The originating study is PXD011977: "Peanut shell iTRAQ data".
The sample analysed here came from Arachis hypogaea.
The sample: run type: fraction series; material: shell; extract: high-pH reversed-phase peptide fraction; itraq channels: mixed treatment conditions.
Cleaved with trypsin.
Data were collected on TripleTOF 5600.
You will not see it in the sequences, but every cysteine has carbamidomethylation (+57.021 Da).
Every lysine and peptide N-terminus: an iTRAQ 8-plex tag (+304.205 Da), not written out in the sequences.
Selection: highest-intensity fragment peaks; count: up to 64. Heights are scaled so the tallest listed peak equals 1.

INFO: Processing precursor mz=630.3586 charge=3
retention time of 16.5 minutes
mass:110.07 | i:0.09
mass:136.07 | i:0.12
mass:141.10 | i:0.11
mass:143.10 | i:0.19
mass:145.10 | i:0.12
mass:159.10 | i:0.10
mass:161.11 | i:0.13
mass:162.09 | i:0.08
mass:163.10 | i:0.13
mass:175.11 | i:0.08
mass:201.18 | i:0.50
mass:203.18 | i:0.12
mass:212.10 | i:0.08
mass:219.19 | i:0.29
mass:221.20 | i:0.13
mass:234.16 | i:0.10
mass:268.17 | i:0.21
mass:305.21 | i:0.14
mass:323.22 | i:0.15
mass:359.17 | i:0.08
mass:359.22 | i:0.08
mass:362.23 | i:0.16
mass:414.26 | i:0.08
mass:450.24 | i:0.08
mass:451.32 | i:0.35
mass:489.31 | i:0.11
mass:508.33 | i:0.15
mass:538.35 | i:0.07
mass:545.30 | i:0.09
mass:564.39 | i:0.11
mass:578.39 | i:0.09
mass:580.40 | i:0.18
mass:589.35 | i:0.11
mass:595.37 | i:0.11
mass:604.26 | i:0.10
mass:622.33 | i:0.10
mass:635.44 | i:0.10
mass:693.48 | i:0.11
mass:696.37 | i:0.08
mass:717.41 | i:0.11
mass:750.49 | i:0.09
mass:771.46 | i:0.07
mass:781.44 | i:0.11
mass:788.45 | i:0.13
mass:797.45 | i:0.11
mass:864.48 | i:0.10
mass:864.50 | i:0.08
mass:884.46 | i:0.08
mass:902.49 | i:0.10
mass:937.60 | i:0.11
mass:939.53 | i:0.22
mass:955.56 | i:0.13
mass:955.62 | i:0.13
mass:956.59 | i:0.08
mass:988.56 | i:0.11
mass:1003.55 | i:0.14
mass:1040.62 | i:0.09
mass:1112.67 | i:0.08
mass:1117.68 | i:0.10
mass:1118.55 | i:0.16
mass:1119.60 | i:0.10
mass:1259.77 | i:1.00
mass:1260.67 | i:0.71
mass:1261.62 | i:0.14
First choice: GVQQAISSPAAFRPR
Assignment confidence: strong, 90%
Alternative assignments: nothing close
Theoretical neutral mass: 1888.0586 Da
Mass error: -2.4 ppm
Intensity explained: 9%
Cleavages seen: 5 of 14
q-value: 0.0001
Annotated peaks:
362.23 → b1
589.35 → b3
717.41 → b4
788.45 → b5
988.56 → b7
797.45 → y7-NH3
884.46 → y8-NH3